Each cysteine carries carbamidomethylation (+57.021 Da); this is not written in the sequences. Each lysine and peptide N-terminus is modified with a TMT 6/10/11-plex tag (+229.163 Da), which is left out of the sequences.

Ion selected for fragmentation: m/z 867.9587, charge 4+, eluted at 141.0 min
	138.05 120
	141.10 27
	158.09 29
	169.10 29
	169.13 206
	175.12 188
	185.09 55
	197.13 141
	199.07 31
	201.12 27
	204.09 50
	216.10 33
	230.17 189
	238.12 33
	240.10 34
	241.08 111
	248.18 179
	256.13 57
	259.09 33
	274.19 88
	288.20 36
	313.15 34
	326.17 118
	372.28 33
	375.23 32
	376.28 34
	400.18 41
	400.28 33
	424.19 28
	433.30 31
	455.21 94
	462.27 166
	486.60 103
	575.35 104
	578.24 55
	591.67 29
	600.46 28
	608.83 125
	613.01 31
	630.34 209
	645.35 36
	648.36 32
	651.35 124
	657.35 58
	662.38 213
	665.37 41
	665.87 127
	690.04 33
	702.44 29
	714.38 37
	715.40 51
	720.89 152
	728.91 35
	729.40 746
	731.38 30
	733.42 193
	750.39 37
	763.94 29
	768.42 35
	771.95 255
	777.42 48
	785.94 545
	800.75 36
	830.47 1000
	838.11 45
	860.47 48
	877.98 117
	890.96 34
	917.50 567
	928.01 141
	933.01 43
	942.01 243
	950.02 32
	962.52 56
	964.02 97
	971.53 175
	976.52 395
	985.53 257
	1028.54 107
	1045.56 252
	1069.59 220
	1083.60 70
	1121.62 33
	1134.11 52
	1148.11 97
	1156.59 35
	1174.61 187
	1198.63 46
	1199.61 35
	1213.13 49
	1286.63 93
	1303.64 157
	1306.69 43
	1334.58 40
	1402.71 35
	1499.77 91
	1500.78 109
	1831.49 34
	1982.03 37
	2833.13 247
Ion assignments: 175.12 y1, 288.20 y2, 375.23 y3, 462.27 y4, 575.35 y5, 662.38 y6, 733.42 y7, 830.47 y8, 917.50 y9, 1045.56 y10, 1174.61 y11, 1303.64 y12, 1402.71 y13, 1499.77 y14, 750.39 y14^2, 630.34 b3, 608.83 b8^2, 665.37 b9^2, 729.40 b10^2, 486.60 b10^3, 785.94 b11^2, 877.98 b13^2, 942.01 b14^2, 985.53 b15^2, 657.35 b15^3, 1083.60 b17^2, 1148.11 b18^2, 158.09 y1-NH3, 645.35 y6-NH3, 715.40 y7-H2O, 1156.59 y11-H2O, 1286.63 y12-NH3, 768.42 b4-H2O, 1069.59 b7-H2O, 1198.63 b8-H2O, 1199.61 b8-NH3, 720.89 b10-NH3^2, 777.42 b11-NH3^2, 933.01 b14-H2O^2, 976.52 b15-H2O^2, 141.10 internal PA-CO, 169.10 internal PA, 169.13 internal PV-CO, 185.09 internal PS, 197.13 internal PV, 201.12 internal VT, 216.10 internal SQ, 238.12 internal SPA-H2O, 241.08 internal EE-H2O, 256.13 internal SPA, 259.09 internal EE, 313.15 internal PSQ, 326.17 internal PVE, 400.18 internal PSQS, 455.21 internal PVEE, 230.17 intact tag, 1500.78 y14 iso1
What it could be: {"REDRVTTEIQLPSQSPVEEQSPASLSSLR": 0.99}
Mods: only the fixed ones
Formula: C143[13C]4H247N42[15N]O53
Precursor mass error: -0.1 ppm
Share of listed intensity explained: 75%
Cleavages seen: 21 of 28
Protein: LIM domain only protein 7 (LMO7, Q8WWI1)
Species: Homo sapiens

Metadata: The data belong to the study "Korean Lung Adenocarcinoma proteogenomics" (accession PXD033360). The biological material was derived from Homo sapiens. Sample details: material: lung tissue; clinical group: never-smoker lung adenocarcinoma without EGFR or ALK alteration; extract: tryptic peptides, high-pH reversed-phase fraction, global proteome; fraction: 19. Enzymatic digestion was performed using trypsin. Spectra from Q Exactive, fragmentation method HCD.